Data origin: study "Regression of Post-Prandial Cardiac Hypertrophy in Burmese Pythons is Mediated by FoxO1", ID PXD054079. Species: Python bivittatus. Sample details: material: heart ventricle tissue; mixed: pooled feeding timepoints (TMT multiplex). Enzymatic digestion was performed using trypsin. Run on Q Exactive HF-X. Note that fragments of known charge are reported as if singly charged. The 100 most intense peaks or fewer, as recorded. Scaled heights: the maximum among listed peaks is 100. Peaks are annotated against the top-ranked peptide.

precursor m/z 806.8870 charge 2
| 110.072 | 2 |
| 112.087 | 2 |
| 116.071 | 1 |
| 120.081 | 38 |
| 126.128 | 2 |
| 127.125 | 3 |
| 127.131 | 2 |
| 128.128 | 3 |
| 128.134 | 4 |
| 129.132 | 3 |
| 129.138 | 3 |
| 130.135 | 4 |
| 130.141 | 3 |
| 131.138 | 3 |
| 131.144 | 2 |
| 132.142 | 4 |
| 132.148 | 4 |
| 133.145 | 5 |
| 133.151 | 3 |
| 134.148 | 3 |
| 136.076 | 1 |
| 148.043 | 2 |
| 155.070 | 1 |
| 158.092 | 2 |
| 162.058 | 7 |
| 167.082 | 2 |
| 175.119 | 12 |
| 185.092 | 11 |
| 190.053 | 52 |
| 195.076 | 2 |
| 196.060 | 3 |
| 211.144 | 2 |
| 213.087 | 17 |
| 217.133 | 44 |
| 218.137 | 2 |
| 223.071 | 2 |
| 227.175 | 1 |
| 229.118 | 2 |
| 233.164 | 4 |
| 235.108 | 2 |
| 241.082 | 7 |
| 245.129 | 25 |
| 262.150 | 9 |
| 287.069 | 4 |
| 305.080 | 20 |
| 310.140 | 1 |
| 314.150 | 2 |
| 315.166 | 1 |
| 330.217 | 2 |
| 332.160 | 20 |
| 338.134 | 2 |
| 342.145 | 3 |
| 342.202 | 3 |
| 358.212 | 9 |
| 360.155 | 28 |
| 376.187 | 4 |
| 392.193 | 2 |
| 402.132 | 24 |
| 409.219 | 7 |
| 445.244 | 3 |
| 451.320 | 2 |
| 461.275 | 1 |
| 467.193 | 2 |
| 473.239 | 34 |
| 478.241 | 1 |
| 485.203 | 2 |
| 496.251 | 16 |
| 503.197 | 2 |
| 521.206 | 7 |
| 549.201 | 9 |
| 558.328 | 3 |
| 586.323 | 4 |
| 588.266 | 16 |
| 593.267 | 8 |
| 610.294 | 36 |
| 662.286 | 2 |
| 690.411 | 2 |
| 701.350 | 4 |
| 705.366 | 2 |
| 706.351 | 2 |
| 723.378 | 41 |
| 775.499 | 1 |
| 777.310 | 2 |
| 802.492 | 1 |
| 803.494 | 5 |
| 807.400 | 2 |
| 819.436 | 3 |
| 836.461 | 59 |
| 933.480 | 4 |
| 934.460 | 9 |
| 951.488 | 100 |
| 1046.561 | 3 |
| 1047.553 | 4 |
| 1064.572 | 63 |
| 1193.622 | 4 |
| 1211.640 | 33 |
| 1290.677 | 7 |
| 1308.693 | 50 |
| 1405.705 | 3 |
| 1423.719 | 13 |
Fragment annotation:
112.087  R-NH3 immonium
120.081  F immonium
126.128  reporter
127.125  reporter
127.131  reporter
128.128  reporter
128.134  reporter
129.132  reporter
129.138  reporter
130.135  reporter
130.141  reporter
131.138  reporter
131.144  reporter
132.142  reporter
132.148  reporter
133.145  reporter
133.151  reporter
134.148  reporter
158.092  y1-NH3+
162.058  a1+
175.119  y1+
185.092  int. DP-CO
190.053  b1+
213.087  int. DP
217.133  int. PF-CO
218.137  int. PF-CO iso1
227.175  int. LL
229.118  int. LD
235.108  int. SF
241.082  b2-CH4SO+
245.129  int. PF
262.150  y2+
287.069  b2-H2O+
305.080  b2+
315.166  int. LNS
338.134  b3-CH4SO+
342.202  int. LDL
358.212  int. PFL
360.155  int. DPF
376.187  int. FLD
392.193  y3-NH3+
402.132  b3+
409.219  y3+
473.239  int. DPFL
478.241  y4-H2O+
485.203  b4-CH4SO+
496.251  y4+
521.206  a4+
549.201  b4+
586.323  int. PFLDL
593.267  y5-NH3+
610.294  y5+
662.286  b5+
705.366  y6-H2O+
706.351  y6-NH3+
723.378  y6+
777.310  b6+
819.436  y7-NH3+
836.461  y7+
933.480  y8-H2O+
934.460  y8-NH3+
951.488  y8+
1046.561  y9-H2O+
1047.553  y9-NH3+
1064.572  y9+
1193.622  y10-H2O+
1211.640  y10+
1290.677  y11-H2O+
1308.693  y11+
1405.705  y12-H2O+
1423.719  y12+
Proposed sequence: [Acetyl]-M[Oxidation]DPFLDLLNSFSR
Certainty: high
Modified residues: acetylation on the N-terminus and oxidation on M1; Elemental formula: C72H109N17O23S; Calculated monoisotopic mass: 1611.7603 Da; Mass error: -0.5 ppm; Share of listed intensity explained: 90%; Source protein: FAS-associated death domain protein (FADD, A0A9F2WBV9); Protein positions: 1-13; Species: Python bivittatus; Precursor neutral mass: 1611.759 Da